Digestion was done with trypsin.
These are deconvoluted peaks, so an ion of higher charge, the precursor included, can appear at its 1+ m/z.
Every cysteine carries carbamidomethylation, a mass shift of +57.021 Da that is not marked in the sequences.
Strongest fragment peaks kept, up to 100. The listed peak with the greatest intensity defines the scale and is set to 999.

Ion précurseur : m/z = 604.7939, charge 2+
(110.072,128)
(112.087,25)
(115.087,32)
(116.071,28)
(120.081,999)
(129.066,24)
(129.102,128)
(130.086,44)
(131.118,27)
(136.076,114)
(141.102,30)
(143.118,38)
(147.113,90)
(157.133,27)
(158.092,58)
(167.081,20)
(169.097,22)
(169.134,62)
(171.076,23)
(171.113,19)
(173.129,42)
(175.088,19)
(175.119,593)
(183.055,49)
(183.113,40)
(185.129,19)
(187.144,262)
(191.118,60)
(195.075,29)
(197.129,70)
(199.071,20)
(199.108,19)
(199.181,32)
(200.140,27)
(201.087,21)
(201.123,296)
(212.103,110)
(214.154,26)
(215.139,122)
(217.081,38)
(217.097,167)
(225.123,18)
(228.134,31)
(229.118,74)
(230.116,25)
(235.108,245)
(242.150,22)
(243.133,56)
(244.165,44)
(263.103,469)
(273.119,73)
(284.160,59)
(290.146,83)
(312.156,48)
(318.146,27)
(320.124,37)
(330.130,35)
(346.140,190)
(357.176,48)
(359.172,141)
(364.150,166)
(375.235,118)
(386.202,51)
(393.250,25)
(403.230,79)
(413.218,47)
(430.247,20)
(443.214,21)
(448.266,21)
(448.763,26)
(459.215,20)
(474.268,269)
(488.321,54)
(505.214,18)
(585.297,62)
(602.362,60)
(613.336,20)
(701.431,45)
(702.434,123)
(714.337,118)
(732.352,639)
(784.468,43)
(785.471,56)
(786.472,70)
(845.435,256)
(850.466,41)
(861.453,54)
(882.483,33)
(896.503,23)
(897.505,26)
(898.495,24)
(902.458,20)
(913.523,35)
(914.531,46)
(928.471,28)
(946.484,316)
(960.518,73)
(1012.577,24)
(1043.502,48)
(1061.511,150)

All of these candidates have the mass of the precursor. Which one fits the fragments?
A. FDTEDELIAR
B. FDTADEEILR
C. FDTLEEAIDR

Candidate C: FDTLEEAIDR. Matched fragment ions of the b and y series: 6 for A, 6 for B and 10 for C.

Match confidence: 99%
Fragment assignments: immonium R-NH3 at 112.087, immonium F at 120.081, internal AI-CO at 157.133, y1-NH3 at 158.092, y1 at 175.119, internal AI at 185.129, internal TL-CO at 187.144, internal TL-H2O at 197.129, internal DT-H2O at 199.071, internal EA at 201.087, internal ID-CO at 201.123, internal TL at 215.139, internal DT at 217.081, internal LE-H2O at 225.123, internal ID at 229.118, a2 at 235.108, internal LE at 243.133, b2 at 263.103, y2-NH3 at 273.119, y2 at 290.146, internal EEA at 330.130, b3-H2O at 346.140, b3 at 364.150, y3-NH3 at 386.202, y3 at 403.230, internal LEEA at 443.214, y4 at 474.268, y5-H2O at 585.297, y6-H2O at 714.337, y6 at 732.352, y7 at 845.435, y8-H2O at 928.471, y8 at 946.484, y9-H2O at 1043.502, y9 at 1061.511